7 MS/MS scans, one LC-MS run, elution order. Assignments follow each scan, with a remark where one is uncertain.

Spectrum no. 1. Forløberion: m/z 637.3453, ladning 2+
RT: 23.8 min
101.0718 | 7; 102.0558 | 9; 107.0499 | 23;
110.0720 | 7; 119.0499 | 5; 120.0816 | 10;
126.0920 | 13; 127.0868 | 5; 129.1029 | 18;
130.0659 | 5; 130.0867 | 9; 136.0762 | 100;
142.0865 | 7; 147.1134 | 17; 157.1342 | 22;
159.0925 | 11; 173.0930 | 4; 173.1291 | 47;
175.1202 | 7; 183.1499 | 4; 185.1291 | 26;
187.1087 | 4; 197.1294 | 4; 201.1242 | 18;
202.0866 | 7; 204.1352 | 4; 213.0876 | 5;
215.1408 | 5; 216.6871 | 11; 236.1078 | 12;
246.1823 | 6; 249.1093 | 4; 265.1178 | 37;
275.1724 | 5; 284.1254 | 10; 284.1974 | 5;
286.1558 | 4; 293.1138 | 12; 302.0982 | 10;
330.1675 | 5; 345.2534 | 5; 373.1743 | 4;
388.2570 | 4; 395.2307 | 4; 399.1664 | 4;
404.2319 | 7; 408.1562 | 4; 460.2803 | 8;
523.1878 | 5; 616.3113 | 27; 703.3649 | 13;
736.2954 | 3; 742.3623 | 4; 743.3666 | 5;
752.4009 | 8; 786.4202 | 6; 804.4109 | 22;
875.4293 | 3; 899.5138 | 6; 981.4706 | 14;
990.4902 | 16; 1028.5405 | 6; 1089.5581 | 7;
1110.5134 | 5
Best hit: AIVWTGEELGAK
Confidence in the match: 99%
Modified residues: none; Explained intensity: 28%; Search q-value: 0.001; Observed mass: 1272.676 Da
Interpreted peaks:
101.0718 | 7 none; 102.0558 | 9 imm E; 107.0499 | 23 none;
110.0720 | 7 none; 119.0499 | 5 none; 120.0816 | 10 none;
126.0920 | 13 none; 127.0868 | 5 none; 129.1029 | 18 y1-H2O;
130.0659 | 5 none; 130.0867 | 9 y1-NH3; 136.0762 | 100 none;
142.0865 | 7 none; 147.1134 | 17 y1; 157.1342 | 22 a2;
159.0925 | 11 imm W; 173.0930 | 4 none; 173.1291 | 47 none;
175.1202 | 7 none; 183.1499 | 4 none; 185.1291 | 26 b2;
187.1087 | 4 none; 197.1294 | 4 none; 201.1242 | 18 y2-NH3;
202.0866 | 7 none; 204.1352 | 4 none; 213.0876 | 5 none;
215.1408 | 5 none; 216.6871 | 11 none; 236.1078 | 12 none;
246.1823 | 6 none; 249.1093 | 4 none; 265.1178 | 37 none;
275.1724 | 5 y3; 284.1254 | 10 none; 284.1974 | 5 b3;
286.1558 | 4 none; 293.1138 | 12 none; 302.0982 | 10 none;
330.1675 | 5 none; 345.2534 | 5 none; 373.1743 | 4 none;
388.2570 | 4 y4; 395.2307 | 4 none; 399.1664 | 4 none;
404.2319 | 7 none; 408.1562 | 4 none; 460.2803 | 8 none;
523.1878 | 5 none; 616.3113 | 27 none; 703.3649 | 13 y7;
736.2954 | 3 none; 742.3623 | 4 none; 743.3666 | 5 none;
752.4009 | 8 none; 786.4202 | 6 none; 804.4109 | 22 y8;
875.4293 | 3 none; 899.5138 | 6 none; 981.4706 | 14 none;
990.4902 | 16 y9; 1028.5405 | 6 none; 1089.5581 | 7 y10;
1110.5134 | 5 none

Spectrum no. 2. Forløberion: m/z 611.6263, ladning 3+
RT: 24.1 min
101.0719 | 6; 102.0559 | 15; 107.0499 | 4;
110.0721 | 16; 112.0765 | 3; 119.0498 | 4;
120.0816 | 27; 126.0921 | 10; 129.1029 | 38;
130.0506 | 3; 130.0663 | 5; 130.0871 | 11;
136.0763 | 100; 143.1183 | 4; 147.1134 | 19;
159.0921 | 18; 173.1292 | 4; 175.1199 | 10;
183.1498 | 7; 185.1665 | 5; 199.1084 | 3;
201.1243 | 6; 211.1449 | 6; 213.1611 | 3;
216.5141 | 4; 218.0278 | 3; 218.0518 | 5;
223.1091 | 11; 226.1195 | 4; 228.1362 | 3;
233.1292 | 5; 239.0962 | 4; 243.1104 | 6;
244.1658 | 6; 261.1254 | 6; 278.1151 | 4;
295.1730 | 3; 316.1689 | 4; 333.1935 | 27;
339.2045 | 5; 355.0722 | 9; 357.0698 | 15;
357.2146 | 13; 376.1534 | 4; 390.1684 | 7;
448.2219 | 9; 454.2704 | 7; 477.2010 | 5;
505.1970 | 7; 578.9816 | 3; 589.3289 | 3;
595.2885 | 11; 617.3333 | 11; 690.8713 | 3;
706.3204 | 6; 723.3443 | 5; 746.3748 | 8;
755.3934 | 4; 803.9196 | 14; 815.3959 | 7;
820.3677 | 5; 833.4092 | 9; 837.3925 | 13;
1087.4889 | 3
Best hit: KIDPYESYNQFDWK
Confidence in the match: 99%
Modified residues: none; Explained intensity: 70%; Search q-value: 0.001; Protein match: NAD(P)H-quinone oxidoreductase subunit H, chloroplastic (ndhH, P25709); Protein positions: 235-248; Observed mass: 1831.857 Da
Interpreted peaks:
101.0719 | 6 imm Q; 102.0559 | 15 imm E; 107.0499 | 4 none;
110.0721 | 16 none; 112.0765 | 3 none; 119.0498 | 4 none;
120.0816 | 27 imm F; 126.0921 | 10 none; 129.1029 | 38 y1-H2O;
130.0506 | 3 none; 130.0663 | 5 none; 130.0871 | 11 y1-NH3;
136.0763 | 100 imm Y; 143.1183 | 4 none; 147.1134 | 19 y1;
159.0921 | 18 imm W; 173.1292 | 4 none; 175.1199 | 10 none;
183.1498 | 7 none; 185.1665 | 5 none; 199.1084 | 3 none;
201.1243 | 6 none; 211.1449 | 6 none; 213.1611 | 3 none;
216.5141 | 4 none; 218.0278 | 3 none; 218.0518 | 5 none;
223.1091 | 11 none; 226.1195 | 4 none; 228.1362 | 3 none;
233.1292 | 5 int PY-CO; 239.0962 | 4 none; 243.1104 | 6 int NQ;
244.1658 | 6 none; 261.1254 | 6 int PY; 278.1151 | 4 int YN;
295.1730 | 3 none; 316.1689 | 4 y2-NH3; 333.1935 | 27 y2;
339.2045 | 5 b3-H2O; 355.0722 | 9 none; 357.0698 | 15 none;
357.2146 | 13 b3; 376.1534 | 4 int DPY; 390.1684 | 7 int PYE;
448.2219 | 9 y3; 454.2704 | 7 b4; 477.2010 | 5 int PYES;
505.1970 | 7 int DPYE; 578.9816 | 3 none; 589.3289 | 3 a5;
595.2885 | 11 y4; 617.3333 | 11 b5; 690.8713 | 3 none;
706.3204 | 6 y5-NH3; 723.3443 | 5 y5; 746.3748 | 8 b6;
755.3934 | 4 none; 803.9196 | 14 none; 815.3959 | 7 b7-H2O;
820.3677 | 5 y6-NH3; 833.4092 | 9 b7; 837.3925 | 13 y6;
1087.4889 | 3 y8

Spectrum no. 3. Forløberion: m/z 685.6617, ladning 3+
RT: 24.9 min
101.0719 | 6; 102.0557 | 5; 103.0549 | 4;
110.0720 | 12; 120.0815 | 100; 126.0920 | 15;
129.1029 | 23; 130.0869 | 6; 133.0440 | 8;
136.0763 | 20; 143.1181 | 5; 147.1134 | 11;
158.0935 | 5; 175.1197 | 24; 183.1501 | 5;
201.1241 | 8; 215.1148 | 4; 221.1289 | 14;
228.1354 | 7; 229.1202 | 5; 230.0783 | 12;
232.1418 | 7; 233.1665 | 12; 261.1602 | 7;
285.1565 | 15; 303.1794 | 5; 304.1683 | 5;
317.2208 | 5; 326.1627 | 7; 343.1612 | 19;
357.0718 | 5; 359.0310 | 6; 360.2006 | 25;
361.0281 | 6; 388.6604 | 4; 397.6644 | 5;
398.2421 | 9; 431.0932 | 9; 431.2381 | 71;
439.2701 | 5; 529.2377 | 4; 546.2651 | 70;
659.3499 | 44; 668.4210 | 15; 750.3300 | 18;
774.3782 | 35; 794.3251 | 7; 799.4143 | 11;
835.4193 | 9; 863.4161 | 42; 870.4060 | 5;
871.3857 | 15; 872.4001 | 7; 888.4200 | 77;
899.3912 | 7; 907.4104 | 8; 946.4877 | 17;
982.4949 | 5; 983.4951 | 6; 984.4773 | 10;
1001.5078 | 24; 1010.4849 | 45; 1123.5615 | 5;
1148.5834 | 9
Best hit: KGK(+86.00)M(+15.99)SC(+57.02)LFINDLDAGAGR
Confidence in the match: 95%
Alternative assignments: K(+86.00)GKM(+15.99)SC(+57.02)LFINDLDAGAGR [5%]
Localization is not certain.
Modified residues: malonylation on K3, oxidation on M4 and carbamidomethylation on C6; Explained intensity: 61%; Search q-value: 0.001; Observed mass: 2053.963 Da
Interpreted peaks for the leading candidate:
101.0719 | 6 none; 102.0557 | 5 none; 103.0549 | 4 none;
110.0720 | 12 none; 120.0815 | 100 imm F; 126.0920 | 15 none;
129.1029 | 23 none; 130.0869 | 6 none; 133.0440 | 8 imm C(cam);
136.0763 | 20 none; 143.1181 | 5 none; 147.1134 | 11 none;
158.0935 | 5 y1-NH3; 175.1197 | 24 y1; 183.1501 | 5 none;
201.1241 | 8 int DL-CO; 215.1148 | 4 y2-NH3; 221.1289 | 14 none;
228.1354 | 7 int IN; 229.1202 | 5 int DL; 230.0783 | 12 int ND;
232.1418 | 7 y2; 233.1665 | 12 int LF-CO; 261.1602 | 7 int LF;
285.1565 | 15 none; 303.1794 | 5 y3; 304.1683 | 5 none;
317.2208 | 5 none; 326.1627 | 7 none; 343.1612 | 19 int IND;
357.0718 | 5 none; 359.0310 | 6 none; 360.2006 | 25 y4;
361.0281 | 6 none; 388.6604 | 4 b6-H2O++; 397.6644 | 5 b6++;
398.2421 | 9 none; 431.0932 | 9 none; 431.2381 | 71 y5;
439.2701 | 5 none; 529.2377 | 4 none; 546.2651 | 70 y6;
659.3499 | 44 y7; 668.4210 | 15 none; 750.3300 | 18 none;
774.3782 | 35 y8; 794.3251 | 7 b6; 799.4143 | 11 none;
835.4193 | 9 none; 863.4161 | 42 none; 870.4060 | 5 y9-H2O;
871.3857 | 15 none; 872.4001 | 7 none; 888.4200 | 77 y9;
899.3912 | 7 none; 907.4104 | 8 b7; 946.4877 | 17 none;
982.4949 | 5 none; 983.4951 | 6 y10-H2O; 984.4773 | 10 y10-NH3;
1001.5078 | 24 y10; 1010.4849 | 45 none; 1123.5615 | 5 none;
1148.5834 | 9 y11

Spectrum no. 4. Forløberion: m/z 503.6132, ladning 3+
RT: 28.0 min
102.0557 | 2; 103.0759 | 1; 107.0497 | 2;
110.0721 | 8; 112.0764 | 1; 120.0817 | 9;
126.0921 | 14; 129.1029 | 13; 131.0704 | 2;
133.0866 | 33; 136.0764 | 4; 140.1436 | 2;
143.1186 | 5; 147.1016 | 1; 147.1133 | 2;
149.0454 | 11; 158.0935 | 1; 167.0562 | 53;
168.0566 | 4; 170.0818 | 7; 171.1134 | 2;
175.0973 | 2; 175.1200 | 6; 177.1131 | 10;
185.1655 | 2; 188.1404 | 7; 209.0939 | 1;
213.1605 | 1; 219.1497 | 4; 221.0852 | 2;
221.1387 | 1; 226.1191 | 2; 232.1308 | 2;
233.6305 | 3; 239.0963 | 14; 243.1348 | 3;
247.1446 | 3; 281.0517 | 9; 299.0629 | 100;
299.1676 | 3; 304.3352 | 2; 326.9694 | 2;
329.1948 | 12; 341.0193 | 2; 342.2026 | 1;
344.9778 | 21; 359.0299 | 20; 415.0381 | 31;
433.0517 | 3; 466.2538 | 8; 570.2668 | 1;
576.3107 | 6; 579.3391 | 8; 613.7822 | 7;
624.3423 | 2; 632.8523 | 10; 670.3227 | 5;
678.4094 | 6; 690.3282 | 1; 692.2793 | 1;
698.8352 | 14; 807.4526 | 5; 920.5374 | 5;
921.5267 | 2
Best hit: K(+86.00)QFVLEVLHPGR
Confidence in the match: 45%
Alternative assignments: K(+86.00)QFVLEVIHPGR [45%]
The sequence fits with Ile and with Leu.
Observed mass: 1507.818 Da
Interpreted peaks for the leading candidate:
102.0557 | 2 imm E; 103.0759 | 1 none; 107.0497 | 2 none;
110.0721 | 8 imm H; 112.0764 | 1 none; 120.0817 | 9 imm F;
126.0921 | 14 none; 129.1029 | 13 none; 131.0704 | 2 none;
133.0866 | 33 none; 136.0764 | 4 none; 140.1436 | 2 none;
143.1186 | 5 none; 147.1016 | 1 none; 147.1133 | 2 none;
149.0454 | 11 none; 158.0935 | 1 y1-NH3; 167.0562 | 53 none;
168.0566 | 4 none; 170.0818 | 7 none; 171.1134 | 2 none;
175.0973 | 2 none; 175.1200 | 6 y1; 177.1131 | 10 none;
185.1655 | 2 none; 188.1404 | 7 none; 209.0939 | 1 none;
213.1605 | 1 none; 219.1497 | 4 none; 221.0852 | 2 none;
221.1387 | 1 none; 226.1191 | 2 none; 232.1308 | 2 none;
233.6305 | 3 y4++; 239.0963 | 14 none; 243.1348 | 3 none;
247.1446 | 3 none; 281.0517 | 9 none; 299.0629 | 100 none;
299.1676 | 3 none; 304.3352 | 2 none; 326.9694 | 2 none;
329.1948 | 12 y3; 341.0193 | 2 none; 342.2026 | 1 none;
344.9778 | 21 none; 359.0299 | 20 none; 415.0381 | 31 none;
433.0517 | 3 none; 466.2538 | 8 y4; 570.2668 | 1 none;
576.3107 | 6 none; 579.3391 | 8 y5; 613.7822 | 7 none;
624.3423 | 2 none; 632.8523 | 10 none; 670.3227 | 5 none;
678.4094 | 6 y6; 690.3282 | 1 none; 692.2793 | 1 none;
698.8352 | 14 none; 807.4526 | 5 y7; 920.5374 | 5 y8;
921.5267 | 2 y8 isotope

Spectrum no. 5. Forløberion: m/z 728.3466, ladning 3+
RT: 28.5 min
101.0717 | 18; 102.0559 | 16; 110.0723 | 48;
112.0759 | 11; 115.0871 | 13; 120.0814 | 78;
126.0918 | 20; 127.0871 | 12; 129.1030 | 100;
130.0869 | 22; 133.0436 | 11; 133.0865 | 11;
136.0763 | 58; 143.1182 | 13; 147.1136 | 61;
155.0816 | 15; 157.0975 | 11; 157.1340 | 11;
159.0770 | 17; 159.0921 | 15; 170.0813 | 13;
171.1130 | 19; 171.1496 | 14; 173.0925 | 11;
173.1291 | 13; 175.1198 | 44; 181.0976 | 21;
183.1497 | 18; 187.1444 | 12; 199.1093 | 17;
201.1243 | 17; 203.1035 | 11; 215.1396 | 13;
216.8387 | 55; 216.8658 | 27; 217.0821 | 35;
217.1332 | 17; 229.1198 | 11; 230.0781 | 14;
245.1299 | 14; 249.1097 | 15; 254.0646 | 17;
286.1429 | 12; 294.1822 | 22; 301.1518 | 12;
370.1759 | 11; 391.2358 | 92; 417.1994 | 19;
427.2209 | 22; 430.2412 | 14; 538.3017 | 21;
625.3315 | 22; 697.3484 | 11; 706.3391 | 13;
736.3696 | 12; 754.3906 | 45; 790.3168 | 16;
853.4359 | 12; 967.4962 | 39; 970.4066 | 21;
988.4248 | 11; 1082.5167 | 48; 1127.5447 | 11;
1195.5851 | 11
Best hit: GTGTANQC(+57.02)PTIDGGVESFPFK
Confidence in the match: 99%
Modified residues: carbamidomethylation on C8; Explained intensity: 66%; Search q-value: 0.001; Observed mass: 2182.018 Da
Interpreted peaks:
101.0717 | 18 imm Q; 102.0559 | 16 imm E; 110.0723 | 48 none;
112.0759 | 11 none; 115.0871 | 13 none; 120.0814 | 78 imm F;
126.0918 | 20 none; 127.0871 | 12 none; 129.1030 | 100 y1-H2O;
130.0869 | 22 y1-NH3; 133.0436 | 11 imm C(cam); 133.0865 | 11 none;
136.0763 | 58 none; 143.1182 | 13 none; 147.1136 | 61 y1;
155.0816 | 15 int TA-H2O; 157.0975 | 11 int GV; 157.1340 | 11 none;
159.0770 | 17 b2; 159.0921 | 15 none; 170.0813 | 13 none;
171.1130 | 19 int PT-CO; 171.1496 | 14 none; 173.0925 | 11 int TA;
173.1291 | 13 none; 175.1198 | 44 none; 181.0976 | 21 int PT-H2O;
183.1497 | 18 none; 187.1444 | 12 int TI-CO; 199.1093 | 17 int PT;
201.1243 | 17 int ID-CO; 203.1035 | 11 none; 215.1396 | 13 int TI;
216.8387 | 55 none; 216.8658 | 27 none; 217.0821 | 35 int ES;
217.1332 | 17 int FP-CO; 229.1198 | 11 int ID; 230.0781 | 14 int DGG;
245.1299 | 14 int FP; 249.1097 | 15 none; 254.0646 | 17 none;
286.1429 | 12 int IDG; 294.1822 | 22 y2; 301.1518 | 12 none;
370.1759 | 11 b5-H2O; 391.2358 | 92 y3; 417.1994 | 19 none;
427.2209 | 22 y7++; 430.2412 | 14 none; 538.3017 | 21 y4;
625.3315 | 22 y5; 697.3484 | 11 y13++; 706.3391 | 13 none;
736.3696 | 12 y6-H2O; 754.3906 | 45 y6; 790.3168 | 16 b8;
853.4359 | 12 y7; 967.4962 | 39 y9; 970.4066 | 21 b10-H2O;
988.4248 | 11 b10; 1082.5167 | 48 y10; 1127.5447 | 11 none;
1195.5851 | 11 y11

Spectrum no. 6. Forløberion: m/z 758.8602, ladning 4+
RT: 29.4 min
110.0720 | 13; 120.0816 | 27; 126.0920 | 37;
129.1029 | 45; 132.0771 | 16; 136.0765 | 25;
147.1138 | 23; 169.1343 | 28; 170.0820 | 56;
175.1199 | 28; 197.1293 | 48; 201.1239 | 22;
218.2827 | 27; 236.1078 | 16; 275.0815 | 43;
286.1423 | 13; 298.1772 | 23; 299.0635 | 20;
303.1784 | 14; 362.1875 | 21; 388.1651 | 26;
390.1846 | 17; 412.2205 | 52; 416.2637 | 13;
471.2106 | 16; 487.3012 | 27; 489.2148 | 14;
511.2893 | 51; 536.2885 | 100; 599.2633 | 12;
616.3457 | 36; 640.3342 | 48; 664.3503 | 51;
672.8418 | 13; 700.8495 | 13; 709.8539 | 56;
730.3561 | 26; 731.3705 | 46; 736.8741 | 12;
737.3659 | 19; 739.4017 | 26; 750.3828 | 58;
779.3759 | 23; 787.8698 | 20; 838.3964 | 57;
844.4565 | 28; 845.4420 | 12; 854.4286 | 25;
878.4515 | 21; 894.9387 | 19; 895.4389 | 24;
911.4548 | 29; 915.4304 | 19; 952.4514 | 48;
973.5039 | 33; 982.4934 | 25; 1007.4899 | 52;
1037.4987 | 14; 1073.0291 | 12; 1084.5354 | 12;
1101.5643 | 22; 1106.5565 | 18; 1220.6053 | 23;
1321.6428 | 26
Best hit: NC(+57.02)LTQLNAK(+86.00)DITDDDKQELDEALQR
Confidence in the match: 99%
Modified residues: carbamidomethylation on C2 and malonylation on K9; Explained intensity: 32%; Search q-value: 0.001; Observed mass: 3031.412 Da
Interpreted peaks:
110.0720 | 13 none; 120.0816 | 27 none; 126.0920 | 37 none;
129.1029 | 45 none; 132.0771 | 16 none; 136.0765 | 25 none;
147.1138 | 23 none; 169.1343 | 28 none; 170.0820 | 56 none;
175.1199 | 28 y1; 197.1293 | 48 none; 201.1239 | 22 none;
218.2827 | 27 none; 236.1078 | 16 none; 275.0815 | 43 b2;
286.1423 | 13 none; 298.1772 | 23 none; 299.0635 | 20 none;
303.1784 | 14 y2; 362.1875 | 21 none; 388.1651 | 26 b3;
390.1846 | 17 none; 412.2205 | 52 none; 416.2637 | 13 y3;
471.2106 | 16 none; 487.3012 | 27 y4; 489.2148 | 14 b4;
511.2893 | 51 none; 536.2885 | 100 none; 599.2633 | 12 b5-H2O;
616.3457 | 36 y5; 640.3342 | 48 none; 664.3503 | 51 none;
672.8418 | 13 y11++; 700.8495 | 13 none; 709.8539 | 56 none;
730.3561 | 26 b6; 731.3705 | 46 y6; 736.8741 | 12 none;
737.3659 | 19 none; 739.4017 | 26 none; 750.3828 | 58 none;
779.3759 | 23 none; 787.8698 | 20 y13++; 838.3964 | 57 y14++;
844.4565 | 28 y7; 845.4420 | 12 none; 854.4286 | 25 none;
878.4515 | 21 none; 894.9387 | 19 y15++; 895.4389 | 24 y15++ isotope;
911.4548 | 29 none; 915.4304 | 19 b8; 952.4514 | 48 y16++;
973.5039 | 33 y8; 982.4934 | 25 none; 1007.4899 | 52 none;
1037.4987 | 14 none; 1073.0291 | 12 none; 1084.5354 | 12 y9-NH3;
1101.5643 | 22 y9; 1106.5565 | 18 none; 1220.6053 | 23 none;
1321.6428 | 26 none

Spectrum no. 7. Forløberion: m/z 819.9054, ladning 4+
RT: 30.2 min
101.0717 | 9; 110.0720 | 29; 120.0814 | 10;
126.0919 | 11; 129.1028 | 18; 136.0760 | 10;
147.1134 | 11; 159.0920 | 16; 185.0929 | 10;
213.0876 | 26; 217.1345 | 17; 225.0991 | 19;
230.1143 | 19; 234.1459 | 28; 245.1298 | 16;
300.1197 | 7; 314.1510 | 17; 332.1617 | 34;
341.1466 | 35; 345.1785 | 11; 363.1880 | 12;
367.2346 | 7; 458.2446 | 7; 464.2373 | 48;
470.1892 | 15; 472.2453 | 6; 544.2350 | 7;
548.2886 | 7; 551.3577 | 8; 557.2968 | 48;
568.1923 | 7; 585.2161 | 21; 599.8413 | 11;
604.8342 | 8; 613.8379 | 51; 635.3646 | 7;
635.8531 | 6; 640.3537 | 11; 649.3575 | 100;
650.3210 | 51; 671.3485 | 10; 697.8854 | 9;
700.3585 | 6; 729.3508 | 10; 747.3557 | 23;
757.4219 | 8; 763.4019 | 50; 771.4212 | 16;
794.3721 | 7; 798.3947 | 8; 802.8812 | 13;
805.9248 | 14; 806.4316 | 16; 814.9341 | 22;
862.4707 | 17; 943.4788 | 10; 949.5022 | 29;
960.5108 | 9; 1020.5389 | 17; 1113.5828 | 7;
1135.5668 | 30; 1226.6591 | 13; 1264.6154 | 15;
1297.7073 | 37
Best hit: HSLGQSHPVK(+86.00)LAPFSPDQEDASVLWTESK
Confidence in the match: 99%
Modified residues: malonylation on K10; Explained intensity: 60%; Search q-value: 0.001; Observed mass: 3275.592 Da
Interpreted peaks:
101.0717 | 9 imm Q; 110.0720 | 29 imm H; 120.0814 | 10 imm F;
126.0919 | 11 none; 129.1028 | 18 y1-H2O; 136.0760 | 10 none;
147.1134 | 11 y1; 159.0920 | 16 imm W; 185.0929 | 10 int SP;
213.0876 | 26 int PD; 217.1345 | 17 int PF-CO; 225.0991 | 19 b2;
230.1143 | 19 none; 234.1459 | 28 y2; 245.1298 | 16 int PF;
300.1197 | 7 int SPD; 314.1510 | 17 int PFS-H2O; 332.1617 | 34 int PFS;
341.1466 | 35 int PDQ; 345.1785 | 11 y3-H2O; 363.1880 | 12 y3;
367.2346 | 7 none; 458.2446 | 7 none; 464.2373 | 48 y4;
470.1892 | 15 int PDQE; 472.2453 | 6 b9++; 544.2350 | 7 int PFSPD;
548.2886 | 7 int HPVK(+86.00); 551.3577 | 8 none; 557.2968 | 48 none;
568.1923 | 7 none; 585.2161 | 21 int PDQED; 599.8413 | 11 none;
604.8342 | 8 none; 613.8379 | 51 none; 635.3646 | 7 none;
635.8531 | 6 none; 640.3537 | 11 none; 649.3575 | 100 none;
650.3210 | 51 y5; 671.3485 | 10 b12++; 697.8854 | 9 none;
700.3585 | 6 none; 729.3508 | 10 b7-H2O; 747.3557 | 23 b7;
757.4219 | 8 none; 763.4019 | 50 y6; 771.4212 | 16 none;
794.3721 | 7 y14-NH3++; 798.3947 | 8 none; 802.8812 | 13 y14++;
805.9248 | 14 none; 806.4316 | 16 none; 814.9341 | 22 none;
862.4707 | 17 y7; 943.4788 | 10 b9; 949.5022 | 29 y8;
960.5108 | 9 none; 1020.5389 | 17 y9; 1113.5828 | 7 none;
1135.5668 | 30 y10; 1226.6591 | 13 none; 1264.6154 | 15 y11;
1297.7073 | 37 none

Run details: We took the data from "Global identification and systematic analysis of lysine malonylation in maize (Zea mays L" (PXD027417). Species sampled: Zea mays. Urea extraction of leaf protein, TCA precipitation, trypsin digestion, high-pH reversed-phase fractionation, anti-malonyllysine antibody enrichment; EASY-nLC 1000 nanoLC with Q Exactive Plus, data-dependent MS/MS. Experimental condition: strain: Qingnong-11; material: young leaves; time: four-leaf stage; setting: greenhouse, 25 °C; extract: anti-malonyllysine antibody enrichment of tryptic peptides. The protease here was trypsin. The mass spectrometer used was Q Exactive Plus, with HCD as the fragmentation method.